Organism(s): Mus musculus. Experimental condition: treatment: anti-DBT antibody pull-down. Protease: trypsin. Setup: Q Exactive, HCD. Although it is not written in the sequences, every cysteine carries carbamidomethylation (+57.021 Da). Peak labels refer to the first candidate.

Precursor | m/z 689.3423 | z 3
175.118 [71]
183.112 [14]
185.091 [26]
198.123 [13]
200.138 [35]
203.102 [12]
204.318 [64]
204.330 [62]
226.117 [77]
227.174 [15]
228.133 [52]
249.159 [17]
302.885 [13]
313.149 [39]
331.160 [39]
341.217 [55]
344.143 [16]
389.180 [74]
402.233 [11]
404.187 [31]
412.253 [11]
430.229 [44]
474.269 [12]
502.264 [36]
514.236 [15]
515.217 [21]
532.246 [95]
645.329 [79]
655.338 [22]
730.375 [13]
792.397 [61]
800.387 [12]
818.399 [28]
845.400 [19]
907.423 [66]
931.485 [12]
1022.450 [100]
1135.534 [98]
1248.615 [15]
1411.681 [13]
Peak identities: 175.118 y1 +R; 404.187 y3 +ND; 532.246 y4 +Q; 645.329 y5 +I; 792.397 y6 +F; 907.423 y7 +D; 1022.450 y8 +D; 1135.534 y9 +L; 1248.615 y10 +I; 1411.681 y11 +Y; 203.102 b2 +TT; 331.160 b3 +Q; 430.229 b4 +V; 655.338 b6 +PQ; 818.399 b7 +Y; 931.485 b8 +I; 514.236 y4-H2O; 515.217 y4-NH3; 185.091 b2-H2O; 313.149 b3-H2O; 800.387 b7-H2O; 402.233 a4; 198.123 internal PQ-CO; 200.138 internal QV-CO; 226.117 internal PQ; 227.174 internal IL; 228.133 internal QV; 344.143 internal LDD; 389.180 internal PQY; 502.264 internal PQYI; 730.375 internal PQYILD
Ranking:
1. TTQVPQYILDDFIQNDR | 99%
Mass error: -3.2 ppm; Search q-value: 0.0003; Neutral mass: 2065.005 Da; Order taken from the database: P5-Q6, N15-D16